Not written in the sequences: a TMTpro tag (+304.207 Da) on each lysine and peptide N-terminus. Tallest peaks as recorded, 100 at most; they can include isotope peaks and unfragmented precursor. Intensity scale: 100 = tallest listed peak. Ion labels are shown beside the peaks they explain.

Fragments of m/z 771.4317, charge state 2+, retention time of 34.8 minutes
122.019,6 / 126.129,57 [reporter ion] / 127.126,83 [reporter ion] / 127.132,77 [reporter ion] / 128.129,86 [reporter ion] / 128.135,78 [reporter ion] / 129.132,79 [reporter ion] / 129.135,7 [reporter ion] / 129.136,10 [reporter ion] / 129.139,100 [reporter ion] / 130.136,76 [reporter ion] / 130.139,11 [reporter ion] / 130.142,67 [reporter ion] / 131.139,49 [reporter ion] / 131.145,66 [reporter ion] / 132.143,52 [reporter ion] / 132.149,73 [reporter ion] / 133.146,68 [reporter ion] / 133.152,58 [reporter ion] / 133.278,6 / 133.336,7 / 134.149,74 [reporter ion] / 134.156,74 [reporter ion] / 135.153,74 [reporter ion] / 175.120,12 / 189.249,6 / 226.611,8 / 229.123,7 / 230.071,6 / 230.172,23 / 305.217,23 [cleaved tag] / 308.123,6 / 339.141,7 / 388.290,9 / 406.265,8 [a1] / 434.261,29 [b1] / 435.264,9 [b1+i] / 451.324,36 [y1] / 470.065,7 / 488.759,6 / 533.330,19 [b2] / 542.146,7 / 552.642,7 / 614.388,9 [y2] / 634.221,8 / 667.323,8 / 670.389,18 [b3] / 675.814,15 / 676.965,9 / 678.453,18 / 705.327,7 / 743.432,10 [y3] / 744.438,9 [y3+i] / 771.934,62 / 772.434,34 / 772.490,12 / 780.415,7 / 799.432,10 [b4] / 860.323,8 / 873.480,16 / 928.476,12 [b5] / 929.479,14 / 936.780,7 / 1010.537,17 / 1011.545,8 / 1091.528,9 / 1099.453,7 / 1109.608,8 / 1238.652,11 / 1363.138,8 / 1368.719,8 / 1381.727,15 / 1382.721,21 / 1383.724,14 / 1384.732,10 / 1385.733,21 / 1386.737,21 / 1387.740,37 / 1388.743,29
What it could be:
#1 EVHEEYK [99%]
Modifications: only the fixed ones; Molecular formula: C57[13C]14H110N12[15N]4O21; Calculated monoisotopic mass: 1540.8383 Da; Intensity explained: 72%; Bond coverage: 6 of 6; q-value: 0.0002; Protein match: RNA-binding protein Ro60 (RO60, O08848); Location: 208-214; Measured neutral mass: 1540.849 Da; Order not fixed by the main ion series: none

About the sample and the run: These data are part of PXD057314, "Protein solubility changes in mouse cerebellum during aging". The sample originates from Mus musculus. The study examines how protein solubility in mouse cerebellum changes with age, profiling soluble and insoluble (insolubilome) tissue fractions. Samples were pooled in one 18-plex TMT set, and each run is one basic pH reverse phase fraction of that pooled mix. Protease for the digest: trypsin. Note that the data were acquired on Orbitrap Exploris 480 with HCD fragmentation.